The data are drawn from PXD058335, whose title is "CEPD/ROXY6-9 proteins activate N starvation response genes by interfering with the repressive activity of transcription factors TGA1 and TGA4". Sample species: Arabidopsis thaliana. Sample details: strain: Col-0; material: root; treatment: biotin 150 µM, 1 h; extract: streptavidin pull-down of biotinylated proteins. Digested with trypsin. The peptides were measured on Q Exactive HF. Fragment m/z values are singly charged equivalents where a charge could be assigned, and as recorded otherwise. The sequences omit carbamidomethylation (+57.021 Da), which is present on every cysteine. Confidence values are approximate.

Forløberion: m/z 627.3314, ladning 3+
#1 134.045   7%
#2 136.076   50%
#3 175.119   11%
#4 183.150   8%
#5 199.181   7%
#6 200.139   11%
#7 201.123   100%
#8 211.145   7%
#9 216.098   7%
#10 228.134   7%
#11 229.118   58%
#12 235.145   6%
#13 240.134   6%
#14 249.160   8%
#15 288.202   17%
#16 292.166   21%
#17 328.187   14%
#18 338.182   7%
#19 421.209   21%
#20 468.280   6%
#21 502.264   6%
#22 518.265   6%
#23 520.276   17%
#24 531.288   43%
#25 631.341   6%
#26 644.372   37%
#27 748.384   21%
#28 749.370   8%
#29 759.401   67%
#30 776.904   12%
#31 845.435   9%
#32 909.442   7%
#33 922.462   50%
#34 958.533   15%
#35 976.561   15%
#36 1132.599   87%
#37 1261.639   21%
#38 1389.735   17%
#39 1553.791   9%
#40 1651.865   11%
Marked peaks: y1 +R at 175.12; y2 +L at 288.20; y4 +NE at 531.29; y5 +I at 644.37; y6 +D at 759.40; y7 +Y at 922.46; y9 +PL at 1132.60; y10 +E at 1261.64; y11 +K at 1389.74; y12(2+) +Y at 776.90; y13 +V at 1651.87; b2 +N[Deamidated]L at 229.12; b3 +V at 328.19; b6 +YKE at 748.38; b7 +P at 845.44; b8 +L at 958.53; a2 at 201.12; internal PL-CO at 183.15; internal IN-CO at 200.14; internal PL at 211.15; internal IN at 228.13; internal YK at 292.17; internal YKE at 421.21; internal KEPL at 468.28; internal VYKE at 520.28; imm(Y) at 136.08
Match: N[Deamidated]LVYKEPLYDINELR (confidence 95%)
Modifications: deamidation on N1 | Chemical formula: C86H134N20O27 | Calculated monoisotopic mass: 1878.9727 Da | Precursor mass error: -0.2 ppm | Cleavages seen: 12 of 14 | Precursor neutral mass: 1878.972 Da